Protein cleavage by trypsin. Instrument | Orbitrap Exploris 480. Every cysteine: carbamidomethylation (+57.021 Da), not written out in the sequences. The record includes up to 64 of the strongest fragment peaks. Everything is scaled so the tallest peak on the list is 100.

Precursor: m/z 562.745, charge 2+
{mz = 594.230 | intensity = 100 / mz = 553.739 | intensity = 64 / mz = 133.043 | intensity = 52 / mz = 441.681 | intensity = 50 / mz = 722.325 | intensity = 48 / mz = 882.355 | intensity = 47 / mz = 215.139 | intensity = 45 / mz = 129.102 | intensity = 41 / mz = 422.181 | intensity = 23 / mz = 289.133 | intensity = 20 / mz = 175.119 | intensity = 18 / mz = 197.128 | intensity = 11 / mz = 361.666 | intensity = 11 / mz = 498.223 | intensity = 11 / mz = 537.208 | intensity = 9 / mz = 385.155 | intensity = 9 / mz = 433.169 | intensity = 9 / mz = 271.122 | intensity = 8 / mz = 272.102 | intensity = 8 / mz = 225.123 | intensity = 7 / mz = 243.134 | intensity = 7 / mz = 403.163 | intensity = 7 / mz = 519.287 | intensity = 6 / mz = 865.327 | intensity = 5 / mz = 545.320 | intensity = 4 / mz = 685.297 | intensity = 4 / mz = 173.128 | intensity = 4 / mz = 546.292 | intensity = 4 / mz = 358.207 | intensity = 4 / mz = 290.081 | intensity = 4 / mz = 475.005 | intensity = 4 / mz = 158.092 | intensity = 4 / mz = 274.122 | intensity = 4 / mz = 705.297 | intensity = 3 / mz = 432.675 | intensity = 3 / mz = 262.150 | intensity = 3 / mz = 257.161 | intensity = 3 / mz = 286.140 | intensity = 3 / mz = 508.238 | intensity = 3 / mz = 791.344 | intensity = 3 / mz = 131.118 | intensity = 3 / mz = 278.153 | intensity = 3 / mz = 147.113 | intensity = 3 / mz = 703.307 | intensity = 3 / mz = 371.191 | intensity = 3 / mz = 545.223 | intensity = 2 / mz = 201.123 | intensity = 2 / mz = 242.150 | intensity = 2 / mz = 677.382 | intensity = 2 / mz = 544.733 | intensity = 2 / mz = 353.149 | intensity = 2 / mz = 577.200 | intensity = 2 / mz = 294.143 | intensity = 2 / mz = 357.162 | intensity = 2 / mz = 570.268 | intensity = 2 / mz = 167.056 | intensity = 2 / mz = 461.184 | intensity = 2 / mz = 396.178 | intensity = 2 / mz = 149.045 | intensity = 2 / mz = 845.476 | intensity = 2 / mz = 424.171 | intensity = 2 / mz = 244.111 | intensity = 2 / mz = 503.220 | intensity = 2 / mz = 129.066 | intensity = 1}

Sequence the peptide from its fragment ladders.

The precursor is at m/z 562.745, its charge is 2+, and its neutral mass is 1123.475 Da.

Series: y; read from: C-terminus; start: water plus a proton (19.018):
y1 175.119: +156.101 = R
y2 262.150: +87.031 = S
y3 422.181: +160.031 = C(+57.02)
y4 537.208: +115.027 = D
y5 594.230: +57.022 = G
y6 722.325: +128.095 = K
y7 882.355: +160.030 = C(+57.02)
What remains between the final y ion and the whole peptide (MH+)? 242.13 = tentatively E + L/I, or K + N, order unknown

For the b series, read from the N-terminus and start from a proton (1.007):
b2 243.134: +242.127 = tentatively E + L/I, or K + N, order unknown
b3 403.163: +160.029 = C(+57.02)
b(n) 703.307: +300.144 = an open gap
Gap from the last b ion to MH+ - H2O: 403.17 = an open gap

Putting the steps together: {242.127}CKGDCSR. This is not a full sequence.

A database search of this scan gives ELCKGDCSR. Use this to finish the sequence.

EL weighs 242.127, for the gap of 242.127.
Its calculated mass is 1123.475 Da, and the precursor gives 1123.475.

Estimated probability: 99%
Marked peaks: immonium C(cam) (133.043); y1-NH3 (158.092); y1 (175.119); a2 (215.139); b2-H2O (225.123); b2 (243.134); y2 (262.150); internal-LC (274.122); internal-CK (289.133); y6-NH3^2 (353.149); y6^2 (361.666); b3-H2O (385.155); b3 (403.163); y3 (422.181); y7-H2O^2 (432.675); y7-NH3^2 (433.169); y7^2 (441.681); internal-CKGD (461.184); y8^2 (498.223); y4 (537.208); prec-H2O^2 (553.739); b5-H2O (570.268); y5-NH3 (577.200); y5 (594.230); b6-H2O (685.297); b6 (703.307); y6-NH3 (705.297); y6 (722.325); y7-NH3 (865.327); y7 (882.355)